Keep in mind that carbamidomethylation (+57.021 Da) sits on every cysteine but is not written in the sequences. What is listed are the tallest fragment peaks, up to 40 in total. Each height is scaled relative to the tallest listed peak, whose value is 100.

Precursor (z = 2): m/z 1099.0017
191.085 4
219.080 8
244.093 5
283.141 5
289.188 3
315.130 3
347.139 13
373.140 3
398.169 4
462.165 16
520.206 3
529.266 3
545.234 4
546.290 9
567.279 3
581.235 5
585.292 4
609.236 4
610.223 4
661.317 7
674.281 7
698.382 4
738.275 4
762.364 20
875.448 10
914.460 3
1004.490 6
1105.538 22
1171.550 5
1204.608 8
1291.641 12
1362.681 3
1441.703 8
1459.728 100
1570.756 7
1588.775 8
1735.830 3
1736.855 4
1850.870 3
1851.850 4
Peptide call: M[Oxidation]AQDFEPASVTEITDQEAAK
Conf.: 99%
Formula: C92H145N23O37S
Calculated monoisotopic mass: 2195.9892 Da
Error: -0.2 ppm
Protein: Nuclear migration protein nudC (LOC113494922, A0A7E5VLS0)
Location: 94-113
Organism: Trichoplusia ni
Measured neutral mass: 2195.989 Da
Residues whose order the peaks leave open: M1-A2, Q16-E17, A18-K20
Annotated peaks: 289.188 is y3+, 546.290 is y5+, 661.317 is y6+, 762.364 is y7+, 875.448 is y8+, 1004.490 is y9+, 1105.538 is y10+, 1204.608 is y11+, 1291.641 is y12+, 1362.681 is y13+, 1459.728 is y14+, 1588.775 is y15+, 1735.830 is y16+, 1850.870 is y17+, 219.080 is b2+, 347.139 is b3+, 462.165 is b4+, 609.236 is b5+, 738.275 is b6+, 529.266 is y5-NH3+, 1570.756 is y15-H2O+, 283.141 is b3-CH4SO+, 398.169 is b4-CH4SO+, 545.234 is b5-CH4SO+, 674.281 is b6-CH4SO+, 191.085 is a2+, 581.235 is a5+, 244.093 is QD internal, 315.130 is AQD internal, 520.206 is QDFE internal, 585.292 is PASVTE internal

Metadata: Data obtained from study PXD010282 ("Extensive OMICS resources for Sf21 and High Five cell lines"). The study covers Spodoptera frugiperda and Trichoplusia ni. Sample conditions: strain: High Five; material: cells; extract: tryptic peptides, high pH reversed-phase prefractionated; method: MaxQuant Andromeda peak list, HCD FTMS. Proteins were cut into peptides with trypsin. Charge deconvolution was applied to those fragments whose charge was readable.